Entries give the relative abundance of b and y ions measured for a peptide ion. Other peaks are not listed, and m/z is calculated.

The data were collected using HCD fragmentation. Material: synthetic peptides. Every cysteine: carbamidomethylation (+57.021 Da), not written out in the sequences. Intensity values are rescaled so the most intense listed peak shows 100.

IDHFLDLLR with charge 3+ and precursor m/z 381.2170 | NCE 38
175.119[100] <y1>|229.118[14] <b2>|288.203[49] <y2>|366.177[47] <b3>|401.287[71] <y3>|
513.246[8] <b4>|516.314[38] <y4>|629.398[25] <y5>|776.466[29] <y6>

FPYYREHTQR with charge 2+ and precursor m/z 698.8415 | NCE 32
175.119[100] <y1>|245.128[27] <b2>|303.178[15] <y2>|404.225[14] <y3>|408.192[10] <b3>|
495.249[13] <y7++>|541.284[59] <y4>|547.756[7] <b8++>|571.255[7] <b4>|576.781[17] <y8++>|
611.786[7] <b9++>|625.307[44] <y9++>|670.327[31] <y5>|727.356[14] <b5>|856.399[20] <b6>|
993.458[14] <b7>|1094.505[7] <b8>|1222.564[42] <b9>

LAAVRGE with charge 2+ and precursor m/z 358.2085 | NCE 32
185.128[15] <b2>|256.166[1] <b3>|361.183[8] <y3>|460.251[16] <y4>|531.289[100] <y5>|
602.326[96] <y6>

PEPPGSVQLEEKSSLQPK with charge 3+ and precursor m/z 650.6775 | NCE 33
147.113[6] <y1>|227.103[49] <b2>|244.166[68] <y2>|324.155[4] <b3>|372.224[4] <y3>|
394.237[6] <y7++>|458.759[6] <y8++>|485.308[3] <y4>|572.340[7] <y5>|579.822[3] <y10++>|
659.372[27] <y6>|664.330[3] <b7>|693.385[4] <y12++>|736.901[4] <y13++>|765.412[17] <y14++>|
787.467[8] <y7>|813.938[76] <y15++>|862.465[100] <y16++>|916.510[13] <y8>|1045.552[8] <y9>|
1158.636[7] <y10>|1286.695[6] <y11>

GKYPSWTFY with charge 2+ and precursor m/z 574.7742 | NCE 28
182.081[97] <y1>|186.124[42] <b2>|329.150[100] <y2>|349.187[32] <b3>|410.703[9] <b7++>|
430.197[11] <y3>|446.240[11] <b4>|484.237[6] <b8++>|533.272[8] <b5>|616.277[6] <y4>|
703.309[3] <y5>|719.351[25] <b6>|800.361[29] <y6>|820.399[70] <b7>|963.425[28] <y7>|
967.467[50] <b8>